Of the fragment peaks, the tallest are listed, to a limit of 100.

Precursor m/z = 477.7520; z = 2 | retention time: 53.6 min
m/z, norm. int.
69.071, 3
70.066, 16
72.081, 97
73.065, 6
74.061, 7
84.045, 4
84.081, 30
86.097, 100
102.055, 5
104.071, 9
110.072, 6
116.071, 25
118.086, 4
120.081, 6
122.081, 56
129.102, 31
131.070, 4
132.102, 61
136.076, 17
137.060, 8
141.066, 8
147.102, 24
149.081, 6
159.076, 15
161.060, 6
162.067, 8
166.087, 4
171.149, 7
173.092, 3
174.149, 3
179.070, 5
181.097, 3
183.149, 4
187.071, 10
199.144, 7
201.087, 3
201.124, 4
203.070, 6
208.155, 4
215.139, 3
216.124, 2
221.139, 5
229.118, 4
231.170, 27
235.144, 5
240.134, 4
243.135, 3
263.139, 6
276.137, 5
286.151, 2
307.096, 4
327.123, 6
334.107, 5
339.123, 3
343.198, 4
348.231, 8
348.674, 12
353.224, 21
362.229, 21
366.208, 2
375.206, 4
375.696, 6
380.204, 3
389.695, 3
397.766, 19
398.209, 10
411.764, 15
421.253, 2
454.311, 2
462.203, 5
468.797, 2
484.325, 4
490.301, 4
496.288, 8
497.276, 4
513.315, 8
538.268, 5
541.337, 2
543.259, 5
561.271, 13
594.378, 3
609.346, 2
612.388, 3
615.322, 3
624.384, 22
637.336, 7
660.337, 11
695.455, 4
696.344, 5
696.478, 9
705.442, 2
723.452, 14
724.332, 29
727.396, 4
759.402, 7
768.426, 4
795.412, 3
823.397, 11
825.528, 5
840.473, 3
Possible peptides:
1. GEM(ox)KVYVI (very strong, 99%)
Chemical formula: C43H71N9O13S
Theoretical neutral mass: 953.4892 Da
Error: +0.3 ppm
Matched intensity: 45%
Source protein: Nuclear pore membrane glycoprotein 210 (NUP210, Q8TEM1)
Organism: Homo sapiens
Assigned peaks: 132.10 y1; 231.17 y2; 768.43 y6; 187.07 b2; 334.11 b3; 462.20 b4; 561.27 b5; 724.33 b6; 823.40 b7; 543.26 b5-H2O; 660.34 b6-CH4SO; 759.40 b7-CH4SO; 159.08 a2; 795.41 a7; 375.21 int M(ox)KV; 490.30 int KVYV; 538.27 int M(ox)KVY; 72.08 immonium V; 84.05 immonium E-H2O; 84.08 immonium K-NH3; 86.10 immonium L/I; 102.06 immonium E; 136.08 immonium Y

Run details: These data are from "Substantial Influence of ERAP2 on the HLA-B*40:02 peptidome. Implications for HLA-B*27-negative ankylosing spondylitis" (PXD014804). Sample origin: Homo sapiens. Prep note: protease digestion skipped. Spectra were acquired by HCD fragmentation; the instrument was Q Exactive.